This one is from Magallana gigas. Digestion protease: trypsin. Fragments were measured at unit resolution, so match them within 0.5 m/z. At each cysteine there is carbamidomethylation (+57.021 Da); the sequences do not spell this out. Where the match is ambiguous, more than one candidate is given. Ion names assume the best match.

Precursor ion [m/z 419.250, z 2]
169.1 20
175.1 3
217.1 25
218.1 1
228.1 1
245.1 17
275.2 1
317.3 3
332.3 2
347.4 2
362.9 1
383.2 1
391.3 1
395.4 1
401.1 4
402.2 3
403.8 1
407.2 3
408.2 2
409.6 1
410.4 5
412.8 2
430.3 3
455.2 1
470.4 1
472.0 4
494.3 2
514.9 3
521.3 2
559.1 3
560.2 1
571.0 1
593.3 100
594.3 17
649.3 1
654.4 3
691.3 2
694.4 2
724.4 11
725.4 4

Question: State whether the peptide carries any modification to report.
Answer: The answer is no.

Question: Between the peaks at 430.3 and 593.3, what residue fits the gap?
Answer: Here the gap is 163.0, a match for tyrosine (Y) with its residue mass of 163.1.

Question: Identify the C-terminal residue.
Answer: Lysine (K)

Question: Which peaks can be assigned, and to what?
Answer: 217.1 (a2), 245.1 (b2), 317.3 (y3), 408.2 (b3), 410.4 (precursor-H2O++), 430.3 (y4), 593.3 (y5), 594.3 (y5 iso1), 724.4 (y6), 725.4 (y6 iso1)

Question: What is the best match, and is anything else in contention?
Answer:
* LMYLGIK (prob. 99%)

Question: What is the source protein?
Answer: Coatomer subunit gamma (A0A8W8M032), residues 87 to 93; it is shared, with other genes numbering 1.

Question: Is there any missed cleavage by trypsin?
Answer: None present.

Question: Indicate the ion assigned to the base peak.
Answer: The peak at m/z 593.3 is assigned to y5, which represents the last 5 residues (YLGIK), charge 1+.